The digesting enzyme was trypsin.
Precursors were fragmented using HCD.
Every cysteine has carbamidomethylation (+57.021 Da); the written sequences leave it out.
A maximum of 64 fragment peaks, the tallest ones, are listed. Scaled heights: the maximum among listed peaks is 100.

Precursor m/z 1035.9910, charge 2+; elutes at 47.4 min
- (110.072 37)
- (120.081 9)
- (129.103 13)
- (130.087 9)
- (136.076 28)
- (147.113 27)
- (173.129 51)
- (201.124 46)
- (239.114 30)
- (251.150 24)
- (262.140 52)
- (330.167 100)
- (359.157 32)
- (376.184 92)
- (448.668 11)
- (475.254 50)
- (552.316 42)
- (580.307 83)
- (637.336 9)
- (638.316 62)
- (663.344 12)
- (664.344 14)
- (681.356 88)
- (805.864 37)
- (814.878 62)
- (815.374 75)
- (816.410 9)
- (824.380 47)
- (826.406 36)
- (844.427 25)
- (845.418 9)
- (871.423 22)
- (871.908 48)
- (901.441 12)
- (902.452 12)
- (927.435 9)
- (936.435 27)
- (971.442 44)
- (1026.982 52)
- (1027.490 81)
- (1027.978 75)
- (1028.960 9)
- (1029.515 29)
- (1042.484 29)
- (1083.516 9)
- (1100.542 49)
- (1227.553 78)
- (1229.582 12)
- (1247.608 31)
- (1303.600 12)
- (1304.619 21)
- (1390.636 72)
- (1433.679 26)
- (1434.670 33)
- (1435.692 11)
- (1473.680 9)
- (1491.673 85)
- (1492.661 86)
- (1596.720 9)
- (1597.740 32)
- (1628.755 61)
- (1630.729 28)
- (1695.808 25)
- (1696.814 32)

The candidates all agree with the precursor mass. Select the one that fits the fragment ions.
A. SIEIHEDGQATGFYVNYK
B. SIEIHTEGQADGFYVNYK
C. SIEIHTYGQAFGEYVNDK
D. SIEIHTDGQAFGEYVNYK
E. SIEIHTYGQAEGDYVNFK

Which one? C, SIEIHTYGQAFGEYVNDK. b and y ion matches: 10 for A, 11 for B, 27 for C, 12 for D and 18 for E.

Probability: 0.99
Assigned peaks:
mz,ion
110.07,immonium H
120.08,immonium F
129.10,y1-H2O
130.09,y1-NH3
136.08,immonium Y
147.11,y1
173.13,a2
201.12,b2
239.11,int HT
251.15,int IH
262.14,y2
330.17,b3
359.16,y3-NH3
376.18,y3
475.25,y4
552.32,a5
580.31,b5
638.32,y5
663.34,b6-H2O
681.36,b6
805.86,y14-H2O^2
814.88,y14^2
815.37,y14^2 isotope
824.38,y7
826.41,b7-H2O
844.43,b7
871.42,y15^2
901.44,b8
902.45,b8 isotope
927.44,y16-NH3^2
971.44,y8
1026.98,precursor-H2O^2
1027.49,precursor-NH3^2
1029.52,b9
1042.48,y9
1083.52,b10-NH3
1100.54,b10
1227.55,y11
1229.58,b11-H2O
1247.61,b11
1304.62,b12
1390.64,y12
1433.68,b13
1434.67,b13 isotope
1473.68,y13-H2O
1491.67,y13
1596.72,b14
1628.76,y14
1695.81,b15
1696.81,b15 isotope